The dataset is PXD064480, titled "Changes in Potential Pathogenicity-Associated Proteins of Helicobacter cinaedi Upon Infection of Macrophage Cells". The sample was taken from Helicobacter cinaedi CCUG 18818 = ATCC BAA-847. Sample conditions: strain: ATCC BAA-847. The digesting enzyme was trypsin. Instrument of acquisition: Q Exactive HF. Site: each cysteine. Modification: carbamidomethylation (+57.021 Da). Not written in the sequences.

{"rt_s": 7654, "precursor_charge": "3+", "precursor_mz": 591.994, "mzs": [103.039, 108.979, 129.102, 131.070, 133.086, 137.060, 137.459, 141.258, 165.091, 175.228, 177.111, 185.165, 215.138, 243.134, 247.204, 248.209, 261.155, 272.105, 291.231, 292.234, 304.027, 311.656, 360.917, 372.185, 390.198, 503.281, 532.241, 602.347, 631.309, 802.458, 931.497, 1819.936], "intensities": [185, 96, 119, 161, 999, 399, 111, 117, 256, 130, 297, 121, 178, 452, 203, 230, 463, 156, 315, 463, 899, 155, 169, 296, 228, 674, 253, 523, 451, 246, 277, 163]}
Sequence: TGMIEVVLESLVIENK (prob. 0.99)
Modifications: none
Formula: C78H136N18O26S
Monoisotopic mass: 1772.9594 Da
Neutral mass: 1772.960 Da
Fragment matches: y2 261.155; y3 390.198; y4 503.281; y5 602.347; y7 802.458; y8 931.497; b5 532.241; b6 631.309; y1-H2O 129.102; y3-H2O 372.185; b3-H2O 272.105